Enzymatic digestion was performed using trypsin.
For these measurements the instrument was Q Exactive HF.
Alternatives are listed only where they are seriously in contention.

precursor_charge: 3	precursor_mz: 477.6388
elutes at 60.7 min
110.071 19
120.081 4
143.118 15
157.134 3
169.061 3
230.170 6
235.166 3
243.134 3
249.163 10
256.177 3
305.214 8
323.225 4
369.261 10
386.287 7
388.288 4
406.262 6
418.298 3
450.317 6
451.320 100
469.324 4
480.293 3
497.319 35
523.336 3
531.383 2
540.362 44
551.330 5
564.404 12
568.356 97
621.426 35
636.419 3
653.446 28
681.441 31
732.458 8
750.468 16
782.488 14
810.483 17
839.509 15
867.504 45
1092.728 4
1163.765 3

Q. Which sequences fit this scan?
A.
* RVLQALEGLK[TMTpro] [99%]

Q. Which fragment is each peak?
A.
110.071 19 none
120.081 4 b2-NH3(2+)
143.118 15 none
157.134 3 none
169.061 3 none
230.170 6 none
235.166 3 none
243.134 3 internal LE
249.163 10 b4(2+)
256.177 3 b2
305.214 8 intact tag
323.225 4 none
369.261 10 b3
386.287 7 none
388.288 4 none
406.262 6 none
418.298 3 none
450.317 6 none
451.320 100 y1
469.324 4 a4
480.293 3 b4-NH3
497.319 35 b4
523.336 3 none
531.383 2 none
540.362 44 a5
551.330 5 b5-NH3
564.404 12 y2
568.356 97 b5
621.426 35 y3
636.419 3 none
653.446 28 a6
681.441 31 b6
732.458 8 y4-H2O
750.468 16 y4
782.488 14 a7
810.483 17 b7
839.509 15 a8
867.504 45 b8
1092.728 4 none
1163.765 3 none

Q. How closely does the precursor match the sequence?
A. m/z calculated: 477.6387. Resulting error: +0.3 ppm.

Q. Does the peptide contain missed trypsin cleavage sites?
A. 1; cleavage was missed after R1.